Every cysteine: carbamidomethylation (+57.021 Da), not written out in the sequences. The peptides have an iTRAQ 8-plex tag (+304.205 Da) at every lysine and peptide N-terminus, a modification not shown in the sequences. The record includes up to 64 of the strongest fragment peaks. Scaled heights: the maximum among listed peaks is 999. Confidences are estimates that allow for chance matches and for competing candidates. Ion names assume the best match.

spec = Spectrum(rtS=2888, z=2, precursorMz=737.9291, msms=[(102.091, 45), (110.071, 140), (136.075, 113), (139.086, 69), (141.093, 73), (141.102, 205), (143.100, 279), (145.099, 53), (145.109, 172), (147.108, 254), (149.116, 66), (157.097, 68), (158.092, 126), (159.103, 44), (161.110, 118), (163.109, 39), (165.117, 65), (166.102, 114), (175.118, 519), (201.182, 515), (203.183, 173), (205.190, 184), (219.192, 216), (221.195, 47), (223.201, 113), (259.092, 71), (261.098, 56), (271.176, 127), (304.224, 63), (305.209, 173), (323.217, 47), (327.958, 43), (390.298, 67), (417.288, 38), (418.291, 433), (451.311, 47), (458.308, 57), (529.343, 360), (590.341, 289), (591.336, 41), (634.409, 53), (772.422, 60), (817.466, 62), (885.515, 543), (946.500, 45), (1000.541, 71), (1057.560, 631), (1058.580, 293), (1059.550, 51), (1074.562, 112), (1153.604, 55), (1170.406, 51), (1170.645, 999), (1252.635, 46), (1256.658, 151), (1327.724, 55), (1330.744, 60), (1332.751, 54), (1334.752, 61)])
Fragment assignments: 158.092 [y1-NH3], 175.118 [y1], 271.176 [y2-NH3], 305.209 [cleaved tag], 390.298 [a1], 418.291 [b1], 458.308 [y4], 529.343 [y5], 590.341 [b3], 772.422 [y7], 817.466 [b5], 885.515 [y8], 946.500 [b6], 1000.541 [y9], 1057.560 [y10], 1074.562 [b8], 1170.645 [b9-NH3]
Shortlist: {"LGDLNEAGILR": "99%"}
Modified residues: only the fixed ones
Calculated monoisotopic mass: 1473.8458 Da
Share of listed intensity explained: 51%
Bond coverage: 9 of 10
Neutral mass: 1473.844 Da

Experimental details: The enzyme used for digestion was trypsin. MS instrument: Q Exactive.